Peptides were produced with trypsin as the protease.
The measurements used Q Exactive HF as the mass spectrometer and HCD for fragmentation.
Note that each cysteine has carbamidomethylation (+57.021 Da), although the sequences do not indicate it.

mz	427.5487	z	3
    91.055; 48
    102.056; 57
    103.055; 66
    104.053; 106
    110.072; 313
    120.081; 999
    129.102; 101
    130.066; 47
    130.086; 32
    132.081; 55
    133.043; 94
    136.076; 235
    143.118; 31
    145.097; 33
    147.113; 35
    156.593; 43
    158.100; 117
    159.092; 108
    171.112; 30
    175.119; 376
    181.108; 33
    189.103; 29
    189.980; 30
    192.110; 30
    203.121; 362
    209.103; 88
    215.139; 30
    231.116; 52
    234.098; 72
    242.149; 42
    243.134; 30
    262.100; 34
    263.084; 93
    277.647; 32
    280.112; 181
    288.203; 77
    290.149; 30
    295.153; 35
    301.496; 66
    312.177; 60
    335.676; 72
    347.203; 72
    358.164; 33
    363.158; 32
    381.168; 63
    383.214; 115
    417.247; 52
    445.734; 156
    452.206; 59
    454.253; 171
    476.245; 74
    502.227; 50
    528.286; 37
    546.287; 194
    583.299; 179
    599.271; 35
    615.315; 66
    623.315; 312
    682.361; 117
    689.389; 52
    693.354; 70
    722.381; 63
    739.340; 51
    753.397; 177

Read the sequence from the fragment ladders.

The precursor, m/z 427.5487 with charge state 3+, has neutral mass 1279.624 Da.

y ladder, read from the C-terminal end, beginning with water plus a proton (19.018):
y1 175.119: +156.101 = R
y2 312.177: +137.058 = H
y3 383.214: +71.037 = A
y4 454.253: +71.039 = A
y5 583.299: +129.046 = E
y6 682.361: +99.062 = V
y7 753.397: +71.036 = A
Taking the last y ion from MH+ leaves 527.23 = an unassigned stretch

So far the sequence reads [gap 527.23]AVEAAHR, with masses in place of the unread parts.

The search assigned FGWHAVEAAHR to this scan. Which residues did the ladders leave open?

- FGWH: calculated 527.228, observed 527.23
Peptide mass: 1279.621 Da (calculated).

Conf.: secure, 99%
Ions assigned:
  102.056 immonium E
  110.072 immonium H
  120.081 immonium F
  143.118 internal AV-CO
  156.593 y2(2+)
  159.092 immonium W
  171.112 internal AV
  175.119 y1
  181.108 internal HA-CO
  192.110 y3(2+)
  209.103 internal HA
  295.153 y2-NH3
  312.177 y2
  381.168 internal GWH
  383.214 y3
  445.734 y8(2+)
  452.206 internal GWHA
  454.253 y4
  583.299 y5
  599.271 b5
  682.361 y6
  753.397 y7